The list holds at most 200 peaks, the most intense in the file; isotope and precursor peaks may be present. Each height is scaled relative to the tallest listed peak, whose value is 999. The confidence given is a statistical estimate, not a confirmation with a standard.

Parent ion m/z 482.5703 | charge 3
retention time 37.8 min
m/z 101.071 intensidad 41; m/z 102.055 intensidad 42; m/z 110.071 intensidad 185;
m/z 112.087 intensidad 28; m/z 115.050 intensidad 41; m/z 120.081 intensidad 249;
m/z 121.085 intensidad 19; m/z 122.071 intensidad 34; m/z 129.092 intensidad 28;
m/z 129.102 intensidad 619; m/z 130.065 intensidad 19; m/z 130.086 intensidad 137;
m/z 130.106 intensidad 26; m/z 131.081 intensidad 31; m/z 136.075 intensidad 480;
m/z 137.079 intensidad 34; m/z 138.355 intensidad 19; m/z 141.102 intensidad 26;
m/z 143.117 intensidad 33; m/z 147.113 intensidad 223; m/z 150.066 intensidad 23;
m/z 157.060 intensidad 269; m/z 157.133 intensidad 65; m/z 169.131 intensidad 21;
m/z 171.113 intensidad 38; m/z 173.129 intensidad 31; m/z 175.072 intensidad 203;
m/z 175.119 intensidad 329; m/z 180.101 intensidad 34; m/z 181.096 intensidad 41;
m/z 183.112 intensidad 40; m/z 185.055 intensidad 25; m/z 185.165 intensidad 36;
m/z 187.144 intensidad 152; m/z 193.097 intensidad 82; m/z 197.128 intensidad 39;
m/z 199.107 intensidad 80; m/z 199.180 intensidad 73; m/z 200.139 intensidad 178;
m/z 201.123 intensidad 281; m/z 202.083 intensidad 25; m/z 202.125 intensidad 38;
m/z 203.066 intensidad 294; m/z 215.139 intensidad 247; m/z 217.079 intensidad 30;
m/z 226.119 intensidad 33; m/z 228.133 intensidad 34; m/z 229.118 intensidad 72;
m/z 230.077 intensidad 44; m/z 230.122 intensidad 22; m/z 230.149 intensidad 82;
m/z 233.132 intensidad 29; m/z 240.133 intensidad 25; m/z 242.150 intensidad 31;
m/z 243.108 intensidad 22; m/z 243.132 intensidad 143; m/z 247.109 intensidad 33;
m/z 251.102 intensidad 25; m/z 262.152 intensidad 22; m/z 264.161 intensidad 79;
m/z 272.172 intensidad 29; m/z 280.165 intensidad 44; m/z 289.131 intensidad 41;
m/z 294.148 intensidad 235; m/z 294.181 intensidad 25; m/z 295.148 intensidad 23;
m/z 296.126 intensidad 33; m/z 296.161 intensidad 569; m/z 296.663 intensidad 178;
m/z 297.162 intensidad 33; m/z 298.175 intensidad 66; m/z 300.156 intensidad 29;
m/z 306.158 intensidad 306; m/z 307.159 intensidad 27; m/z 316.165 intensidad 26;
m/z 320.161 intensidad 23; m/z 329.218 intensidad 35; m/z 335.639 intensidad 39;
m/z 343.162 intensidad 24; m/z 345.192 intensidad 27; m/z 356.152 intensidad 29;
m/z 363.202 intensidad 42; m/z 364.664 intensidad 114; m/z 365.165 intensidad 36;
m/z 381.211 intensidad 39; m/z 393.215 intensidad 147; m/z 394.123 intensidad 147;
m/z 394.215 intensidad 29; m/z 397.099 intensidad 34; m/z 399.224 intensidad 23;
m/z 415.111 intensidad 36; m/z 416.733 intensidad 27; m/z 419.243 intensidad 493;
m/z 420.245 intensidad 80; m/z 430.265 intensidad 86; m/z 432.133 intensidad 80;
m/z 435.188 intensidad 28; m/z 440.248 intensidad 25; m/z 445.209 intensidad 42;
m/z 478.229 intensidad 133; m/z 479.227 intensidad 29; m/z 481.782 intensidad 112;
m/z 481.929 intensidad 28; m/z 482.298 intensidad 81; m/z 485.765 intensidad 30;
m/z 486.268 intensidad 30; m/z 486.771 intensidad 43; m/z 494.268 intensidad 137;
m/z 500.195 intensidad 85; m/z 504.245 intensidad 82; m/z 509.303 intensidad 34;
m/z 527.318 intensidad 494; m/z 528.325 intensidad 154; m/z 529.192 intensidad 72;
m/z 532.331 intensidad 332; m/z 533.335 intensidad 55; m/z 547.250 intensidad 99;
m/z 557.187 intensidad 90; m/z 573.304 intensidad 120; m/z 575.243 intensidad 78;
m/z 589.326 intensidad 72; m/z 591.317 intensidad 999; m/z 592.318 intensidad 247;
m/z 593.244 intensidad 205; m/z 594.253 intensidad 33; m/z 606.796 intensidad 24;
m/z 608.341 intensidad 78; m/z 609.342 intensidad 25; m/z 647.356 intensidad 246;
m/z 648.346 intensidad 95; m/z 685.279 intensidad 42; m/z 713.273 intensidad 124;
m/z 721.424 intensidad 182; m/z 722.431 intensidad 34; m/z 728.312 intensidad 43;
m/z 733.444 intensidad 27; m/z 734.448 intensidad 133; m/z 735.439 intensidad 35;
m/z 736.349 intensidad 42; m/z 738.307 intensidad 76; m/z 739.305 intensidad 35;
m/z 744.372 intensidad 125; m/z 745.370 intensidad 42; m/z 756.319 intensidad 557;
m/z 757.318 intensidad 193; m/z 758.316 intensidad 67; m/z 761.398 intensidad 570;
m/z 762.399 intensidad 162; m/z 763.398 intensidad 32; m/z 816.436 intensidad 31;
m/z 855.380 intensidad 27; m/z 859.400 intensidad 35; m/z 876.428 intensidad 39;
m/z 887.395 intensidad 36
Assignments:
m/z 147.11: y1 +K
m/z 294.15: y2 +M[Oxidation]
m/z 393.22: y3 +V
m/z 494.27: y4 +T
m/z 591.32: y5 +P
m/z 296.16: y5^2
m/z 200.14: b2 +AK
m/z 363.20: b3 +Y
m/z 478.23: b4 +D
m/z 756.32: b6 +DY
m/z 855.38: b7 +V
m/z 129.10: y1-18
m/z 130.09: y1-17
m/z 230.15: y2-64
m/z 329.22: y3-64
m/z 430.27: y4-64
m/z 527.32: y5-64
m/z 573.30: y5-18
m/z 264.16: y5-64^2
m/z 183.11: b2-17
m/z 345.19: b3-18
m/z 575.24: b5-18
m/z 738.31: b6-18
m/z 280.17: int(VPT-18)
m/z 298.18: int(VPT)
m/z 394.12: int(YDD)
m/z 445.21: int(PTVM[Oxidation])
m/z 557.19: int(YDDY)
m/z 136.08: immonium Y
m/z 130.11: y1-18 iso1
m/z 137.08: immonium Y iso1
m/z 295.15: y2 iso1
m/z 296.66: y5^2 iso1
m/z 297.16: y5^2 iso2
m/z 394.22: y3 iso1
m/z 528.33: y5-64 iso1
m/z 592.32: y5 iso1
m/z 739.31: b6-18 iso1
m/z 757.32: b6 iso1
m/z 758.32: b6 iso2
Hits: {"AKYDDYVPTVM[Oxidation]K": "very high, 99%"}
Error: -1.2 ppm; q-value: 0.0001; Order taken from the database: A1-K2, D5-Y6

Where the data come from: The sample originates from Nasonia vitripennis. The protease here was trypsin. The instrument in this experiment was Q Exactive HF.